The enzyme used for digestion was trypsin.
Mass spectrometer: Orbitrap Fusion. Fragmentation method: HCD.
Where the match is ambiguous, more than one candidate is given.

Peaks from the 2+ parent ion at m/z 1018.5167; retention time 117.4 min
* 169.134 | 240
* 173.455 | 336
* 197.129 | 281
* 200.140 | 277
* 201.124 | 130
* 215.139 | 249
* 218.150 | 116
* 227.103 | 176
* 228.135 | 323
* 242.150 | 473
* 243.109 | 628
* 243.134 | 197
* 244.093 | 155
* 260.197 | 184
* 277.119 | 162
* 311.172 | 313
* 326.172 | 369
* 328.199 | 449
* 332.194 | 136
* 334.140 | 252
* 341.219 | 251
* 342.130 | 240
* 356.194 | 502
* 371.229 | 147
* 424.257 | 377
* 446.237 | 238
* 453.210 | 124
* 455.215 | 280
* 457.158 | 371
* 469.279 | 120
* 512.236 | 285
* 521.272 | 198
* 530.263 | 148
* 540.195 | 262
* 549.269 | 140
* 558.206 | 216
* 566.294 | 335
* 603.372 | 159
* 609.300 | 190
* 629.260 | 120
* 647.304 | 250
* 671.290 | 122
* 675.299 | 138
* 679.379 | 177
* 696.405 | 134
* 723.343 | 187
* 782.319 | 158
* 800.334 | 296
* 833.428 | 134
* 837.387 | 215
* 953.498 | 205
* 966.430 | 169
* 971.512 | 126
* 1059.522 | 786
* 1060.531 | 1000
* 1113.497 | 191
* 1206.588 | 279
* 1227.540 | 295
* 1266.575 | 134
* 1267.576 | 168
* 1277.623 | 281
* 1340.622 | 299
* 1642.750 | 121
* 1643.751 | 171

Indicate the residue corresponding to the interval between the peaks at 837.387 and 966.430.
The spacing of 129.043 matches glutamate (E), whose residue mass is 129.043.

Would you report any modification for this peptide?
None to report.

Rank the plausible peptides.
GANILNILNFENNYNNAK
Match confidence: 0.99

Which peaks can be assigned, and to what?
  243.109 b3
  356.194 b4
  328.199 a4
  566.294 b6-17
  1340.622 y11
  1227.540 y10
  200.140 y2-18
  341.219 internal NIL
  446.237 y4
  837.387 y7
  1113.497 y9
  609.300 y5
  723.343 y6
  679.379 b7-17
  966.430 y8
  332.194 y3
  696.405 b7
  201.124 y2-17
  469.279 b5
  218.150 y2

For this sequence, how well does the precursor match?
The calculated m/z comes out at 1018.5134, for an error of +3.2 ppm.

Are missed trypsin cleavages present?
None were missed.

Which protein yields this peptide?
DNA 3'-5' helicase (pcrA, D5RAK1), residues 256 to 273.